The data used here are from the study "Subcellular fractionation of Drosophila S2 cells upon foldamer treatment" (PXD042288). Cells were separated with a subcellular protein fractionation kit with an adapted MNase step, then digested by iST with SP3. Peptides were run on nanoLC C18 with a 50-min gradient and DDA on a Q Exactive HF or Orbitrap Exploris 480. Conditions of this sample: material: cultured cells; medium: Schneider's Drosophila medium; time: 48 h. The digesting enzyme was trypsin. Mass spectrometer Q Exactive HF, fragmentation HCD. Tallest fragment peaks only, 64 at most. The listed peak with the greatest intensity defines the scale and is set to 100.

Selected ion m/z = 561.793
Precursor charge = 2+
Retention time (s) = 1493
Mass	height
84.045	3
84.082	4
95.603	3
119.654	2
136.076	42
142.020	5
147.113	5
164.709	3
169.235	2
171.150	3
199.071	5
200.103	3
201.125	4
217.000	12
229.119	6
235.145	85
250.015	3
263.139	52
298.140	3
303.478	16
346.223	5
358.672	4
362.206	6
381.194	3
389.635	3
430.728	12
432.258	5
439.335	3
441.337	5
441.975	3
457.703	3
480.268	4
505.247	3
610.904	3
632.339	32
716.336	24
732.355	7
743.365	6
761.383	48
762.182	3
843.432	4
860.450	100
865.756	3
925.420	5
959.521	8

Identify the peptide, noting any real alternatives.
* YVVEAEREK	confident

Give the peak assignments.
immonium E-H2O = 84.045, immonium K-NH3 = 84.082, immonium Y = 136.076, y1 = 147.113, VE-CO internal = 201.125, VE internal = 229.119, a2 = 235.145, b2 = 263.139, b3 = 362.206, y6++ = 381.194, y7++ = 430.728, y3 = 432.258, y8++ = 480.268, y5 = 632.339, y6-H2O = 743.365, y6 = 761.383, y7-NH3 = 843.432, y7 = 860.450, y8 = 959.521

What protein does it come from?
Hsc70Cb, isoform G (Hsp110, M9MSL3), residues 636 to 644.

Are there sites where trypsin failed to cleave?
The missed-cleavage count is 1, with no cut after R7.